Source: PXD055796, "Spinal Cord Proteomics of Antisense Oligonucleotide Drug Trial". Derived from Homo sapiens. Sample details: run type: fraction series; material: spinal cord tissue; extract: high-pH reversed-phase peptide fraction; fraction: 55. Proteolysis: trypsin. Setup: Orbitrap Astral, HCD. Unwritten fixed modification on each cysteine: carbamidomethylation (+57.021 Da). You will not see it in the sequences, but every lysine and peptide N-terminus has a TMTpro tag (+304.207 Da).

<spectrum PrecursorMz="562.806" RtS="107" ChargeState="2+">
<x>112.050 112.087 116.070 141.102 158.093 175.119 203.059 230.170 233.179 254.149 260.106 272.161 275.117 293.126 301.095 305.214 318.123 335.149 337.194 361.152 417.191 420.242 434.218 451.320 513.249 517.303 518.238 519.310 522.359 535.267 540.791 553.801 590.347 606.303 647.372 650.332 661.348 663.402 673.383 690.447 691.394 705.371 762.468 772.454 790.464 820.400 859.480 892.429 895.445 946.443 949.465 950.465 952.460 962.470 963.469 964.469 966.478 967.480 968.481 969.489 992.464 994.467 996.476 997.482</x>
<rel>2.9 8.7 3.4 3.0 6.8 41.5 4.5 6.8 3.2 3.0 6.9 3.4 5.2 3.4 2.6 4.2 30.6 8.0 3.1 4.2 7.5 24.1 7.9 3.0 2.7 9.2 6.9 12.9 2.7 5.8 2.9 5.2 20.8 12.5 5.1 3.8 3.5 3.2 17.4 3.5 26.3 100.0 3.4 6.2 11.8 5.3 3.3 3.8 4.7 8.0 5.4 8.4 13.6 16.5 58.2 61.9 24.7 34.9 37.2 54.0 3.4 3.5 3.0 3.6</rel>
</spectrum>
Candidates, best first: {"DVATVCR": "99%"}
PTMs: only the fixed ones
Share of listed intensity explained: 48%
Bond coverage: 6 of 6
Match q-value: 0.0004
Protein: Methionine adenosyltransferase 2 subunit beta (MAT2B, Q9NZL9)
Species: Homo sapiens
Peak annotations: imm. R-NH3 = 112.087 | y(1)-NH3+ = 158.093 | y(1)+ = 175.119 | VAT-H2O internal = 254.149 | VC internal = 260.106 | VAT internal = 272.161 | tag ion = 305.214 | y(2)-NH3+ = 318.123 | y(2)+ = 335.149 | TVC internal = 361.152 | y(3)-NH3+ = 417.191 | b(1)+ = 420.242 | y(3)+ = 434.218 | y(4)-NH3+ = 518.238 | b(2)+ = 519.310 | y(4)+ = 535.267 | prec-H2O++ = 553.801 | b(3)+ = 590.347 | y(5)+ = 606.303 | a(4)+ = 663.402 | b(4)-H2O+ = 673.383 | b(4)+ = 691.394 | y(6)+ = 705.371 | a(5)+ = 762.468 | b(5)-H2O+ = 772.454 | b(5)+ = 790.464